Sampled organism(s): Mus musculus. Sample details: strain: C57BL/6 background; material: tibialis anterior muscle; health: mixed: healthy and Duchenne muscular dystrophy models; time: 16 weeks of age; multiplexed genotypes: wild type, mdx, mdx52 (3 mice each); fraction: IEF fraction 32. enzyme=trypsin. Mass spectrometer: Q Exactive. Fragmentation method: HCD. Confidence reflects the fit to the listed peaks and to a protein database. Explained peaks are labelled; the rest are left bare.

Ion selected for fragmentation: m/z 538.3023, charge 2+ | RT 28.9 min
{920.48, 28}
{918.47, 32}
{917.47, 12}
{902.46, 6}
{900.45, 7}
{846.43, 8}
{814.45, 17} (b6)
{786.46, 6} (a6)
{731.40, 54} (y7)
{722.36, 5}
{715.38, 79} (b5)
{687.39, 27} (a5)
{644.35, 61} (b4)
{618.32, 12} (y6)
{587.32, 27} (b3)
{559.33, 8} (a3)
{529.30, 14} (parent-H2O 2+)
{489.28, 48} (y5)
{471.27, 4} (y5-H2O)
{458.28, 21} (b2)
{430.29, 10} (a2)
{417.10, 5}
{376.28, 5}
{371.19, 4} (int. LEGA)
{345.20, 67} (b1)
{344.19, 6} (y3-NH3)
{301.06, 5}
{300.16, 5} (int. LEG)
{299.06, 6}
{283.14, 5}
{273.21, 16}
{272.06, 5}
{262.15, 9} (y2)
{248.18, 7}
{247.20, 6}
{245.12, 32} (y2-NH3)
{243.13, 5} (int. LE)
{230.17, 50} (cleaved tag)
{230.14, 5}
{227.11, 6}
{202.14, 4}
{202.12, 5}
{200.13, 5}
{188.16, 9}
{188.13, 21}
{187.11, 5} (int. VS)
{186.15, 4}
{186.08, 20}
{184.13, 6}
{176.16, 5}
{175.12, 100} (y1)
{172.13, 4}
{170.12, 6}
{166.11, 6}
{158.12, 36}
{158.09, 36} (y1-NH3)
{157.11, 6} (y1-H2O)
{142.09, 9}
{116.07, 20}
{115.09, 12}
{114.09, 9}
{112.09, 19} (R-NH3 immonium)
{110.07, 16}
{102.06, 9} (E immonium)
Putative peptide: (tmt)-DLEGAVSR
Conf.: high
Formula: C42[13C]4H79N12[15N]O16; Theoretical neutral mass: 1074.5872 Da; Intensity explained: 67%; Protein: Pinin (Pnn, O35691); Residues: 78-85; Organism: Mus musculus; Precursor neutral mass: 1074.590 Da; Residues the ladder does not order: none